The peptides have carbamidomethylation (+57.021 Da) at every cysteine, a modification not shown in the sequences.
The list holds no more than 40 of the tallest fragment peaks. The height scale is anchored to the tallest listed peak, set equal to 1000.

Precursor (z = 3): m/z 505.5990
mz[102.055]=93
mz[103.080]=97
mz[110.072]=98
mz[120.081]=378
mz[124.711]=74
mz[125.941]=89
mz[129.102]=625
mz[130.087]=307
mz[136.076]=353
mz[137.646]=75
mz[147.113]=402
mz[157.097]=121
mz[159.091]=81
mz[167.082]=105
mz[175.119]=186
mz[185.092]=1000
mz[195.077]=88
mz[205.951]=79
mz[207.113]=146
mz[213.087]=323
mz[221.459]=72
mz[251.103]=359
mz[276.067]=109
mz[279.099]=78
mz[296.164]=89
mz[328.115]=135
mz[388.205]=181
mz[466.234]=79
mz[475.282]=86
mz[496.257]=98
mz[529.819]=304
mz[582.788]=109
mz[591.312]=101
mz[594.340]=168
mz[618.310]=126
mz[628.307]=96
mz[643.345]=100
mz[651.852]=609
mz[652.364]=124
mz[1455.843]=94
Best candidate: [Delta:H(2)C(2)]-DADEAKRVESQLK, medium, 80%
Neutral mass: 1513.775 Da
Peaks accounted for: imm(E) at 102.055, y(1)-H2O at 129.102, y(1)-NH3 at 130.087, y(1) at 147.113, a(2) at 185.092, b(2)-H2O at 195.077, b(2) at 213.087, b(3) at 328.115, y(4) at 475.282, y(9)²⁺ at 529.819, y(10)²⁺ at 594.340, b(11)²⁺ at 628.307, y(11)-NH3²⁺ at 643.345, y(11)²⁺ at 651.852

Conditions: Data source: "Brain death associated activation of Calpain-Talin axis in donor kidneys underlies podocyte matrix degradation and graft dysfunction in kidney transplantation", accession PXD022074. The sample originates from Homo sapiens. The sample: run type: fraction series; material: kidney cortex biopsy, pooled; fraction: gel slice 15. Protease for the digest: trypsin. These spectra were measured on Q Exactive HF.